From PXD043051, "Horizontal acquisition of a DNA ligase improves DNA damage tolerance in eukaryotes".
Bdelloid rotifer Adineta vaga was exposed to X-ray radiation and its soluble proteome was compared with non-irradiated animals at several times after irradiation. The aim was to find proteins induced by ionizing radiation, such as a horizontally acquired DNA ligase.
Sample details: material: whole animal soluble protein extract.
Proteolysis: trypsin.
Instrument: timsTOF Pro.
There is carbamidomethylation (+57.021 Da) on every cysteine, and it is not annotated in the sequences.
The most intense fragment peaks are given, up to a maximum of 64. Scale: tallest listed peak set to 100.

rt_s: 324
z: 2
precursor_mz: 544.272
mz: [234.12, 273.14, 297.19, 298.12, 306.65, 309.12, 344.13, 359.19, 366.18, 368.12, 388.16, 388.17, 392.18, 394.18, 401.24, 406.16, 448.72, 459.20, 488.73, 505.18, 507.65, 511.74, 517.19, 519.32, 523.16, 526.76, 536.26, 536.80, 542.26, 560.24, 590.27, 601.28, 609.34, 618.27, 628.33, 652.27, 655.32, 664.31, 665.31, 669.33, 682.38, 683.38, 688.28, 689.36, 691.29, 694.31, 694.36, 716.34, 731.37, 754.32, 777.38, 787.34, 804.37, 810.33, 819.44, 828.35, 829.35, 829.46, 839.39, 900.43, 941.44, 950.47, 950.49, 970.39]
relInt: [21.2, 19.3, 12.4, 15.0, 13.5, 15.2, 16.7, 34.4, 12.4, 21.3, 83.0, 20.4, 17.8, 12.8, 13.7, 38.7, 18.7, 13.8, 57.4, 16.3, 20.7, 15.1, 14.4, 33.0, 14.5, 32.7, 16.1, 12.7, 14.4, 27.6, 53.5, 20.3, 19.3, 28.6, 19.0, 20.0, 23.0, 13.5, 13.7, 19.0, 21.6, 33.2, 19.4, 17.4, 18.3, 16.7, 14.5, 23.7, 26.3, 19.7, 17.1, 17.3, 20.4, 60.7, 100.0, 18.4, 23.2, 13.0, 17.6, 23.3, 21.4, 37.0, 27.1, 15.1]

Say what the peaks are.
519.32 y5, 682.38 y6 +Y, 819.44 y7 +H, 950.47 y8 +M, 406.16 b3 +HMH, 828.35 b7, 941.44 b8 +L, 401.24 y4-NH3, 388.16 b3-H2O, 652.27 b5-H2O, 810.33 b7-H2O, 459.20 internal-HYTG

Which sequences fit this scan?
HMHYTGTLK 99%

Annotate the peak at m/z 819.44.
The ion observed at m/z 819.44 is y7. It represents the last 7 residues (HYTGTLK), charge 1+.

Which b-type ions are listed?
b3, b7 and b8.

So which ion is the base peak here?
m/z 819.44 is due to y7, that is, the last 7 residues (HYTGTLK), charge 1+.

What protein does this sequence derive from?
peptidylprolyl isomerase (EDS130_LOCUS40470, A0A815QPG6, Adineta ricciae), residues 46 to 54 (not unique: other genes encoding it, 12).